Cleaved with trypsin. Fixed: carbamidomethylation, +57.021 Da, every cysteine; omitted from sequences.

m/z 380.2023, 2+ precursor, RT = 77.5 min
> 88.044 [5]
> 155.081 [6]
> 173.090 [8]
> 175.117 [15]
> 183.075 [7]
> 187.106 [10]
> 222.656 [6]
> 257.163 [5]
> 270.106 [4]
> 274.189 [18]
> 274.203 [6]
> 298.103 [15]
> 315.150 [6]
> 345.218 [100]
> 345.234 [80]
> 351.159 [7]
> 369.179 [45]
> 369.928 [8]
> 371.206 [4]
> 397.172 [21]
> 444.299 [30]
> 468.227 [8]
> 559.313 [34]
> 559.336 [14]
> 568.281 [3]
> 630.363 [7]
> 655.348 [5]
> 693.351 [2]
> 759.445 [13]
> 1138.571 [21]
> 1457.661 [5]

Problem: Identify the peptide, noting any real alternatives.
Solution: EADVAVR (prob. 99%)

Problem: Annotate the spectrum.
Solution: 173.090 is a2, 175.117 is y1, 183.075 is b2-H2O, 257.163 is y2-NH3, 274.189 is y2, 298.103 is b3-H2O, 345.218 is y3, 397.172 is b4-H2O, 444.299 is y4, 559.313 is y5, 630.363 is y6